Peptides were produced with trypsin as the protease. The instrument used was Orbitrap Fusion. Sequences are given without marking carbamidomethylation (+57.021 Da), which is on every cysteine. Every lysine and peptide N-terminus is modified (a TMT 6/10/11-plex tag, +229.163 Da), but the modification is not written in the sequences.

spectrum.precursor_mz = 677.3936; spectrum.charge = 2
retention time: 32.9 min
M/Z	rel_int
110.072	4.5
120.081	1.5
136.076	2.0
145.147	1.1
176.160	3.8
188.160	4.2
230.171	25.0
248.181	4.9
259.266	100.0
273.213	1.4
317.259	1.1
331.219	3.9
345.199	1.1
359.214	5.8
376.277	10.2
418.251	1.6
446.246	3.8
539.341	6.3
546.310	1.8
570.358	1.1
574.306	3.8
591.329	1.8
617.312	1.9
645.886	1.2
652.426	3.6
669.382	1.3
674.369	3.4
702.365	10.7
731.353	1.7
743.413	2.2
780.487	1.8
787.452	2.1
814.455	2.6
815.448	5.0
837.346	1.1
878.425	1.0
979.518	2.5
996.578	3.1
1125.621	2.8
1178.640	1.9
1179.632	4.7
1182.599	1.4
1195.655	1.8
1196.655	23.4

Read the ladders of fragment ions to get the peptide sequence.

The precursor m/z of 677.3936 at charge 2+ translates to a neutral mass of 1352.773 Da.

The y ladder begins at 19.018 (water plus a proton) and is read from the C-terminus:
y1 376.277: +357.259 = K(+229.16)
y2 539.341: +163.064 = Y
y3 652.426: +113.085 = L/I
y4 780.487: +128.061 = Q
Whole peptide (MH+) minus the last y ion: 573.29 = unidentified residues

b ladder, read from the N-terminal end, beginning with a proton (1.007):
b1 359.214: +358.207 = E with the terminal +229.16
b2 446.246: +87.032 = S
b3 574.306: +128.060 = Q
b4 702.365: +128.059 = Q
b5 815.448: +113.083 = L/I
Taking water and the last b ion from MH+ leaves 520.32 = a gap that may be K(+229.16) + Y (this step gives no order)

Matched peptide: ESQQLYK. Calculated mass: 1352.771 Da. The mass differences alone cannot distinguish L from I.

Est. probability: 0.99
Assigned peaks:
| m/z | ion |
|---|---|
| 376.277 | y1 |
| 539.341 | y2 |
| 652.426 | y3 |
| 780.487 | y4 |
| 359.214 | b1 |
| 446.246 | b2 |
| 574.306 | b3 |
| 702.365 | b4 |
| 815.448 | b5 |
| 331.219 | a1 |
| 418.251 | a2 |
| 546.310 | a3 |
| 674.369 | a4 |
| 787.452 | a5 |
| 136.076 | immonium Y |
| 230.171 | tag ion |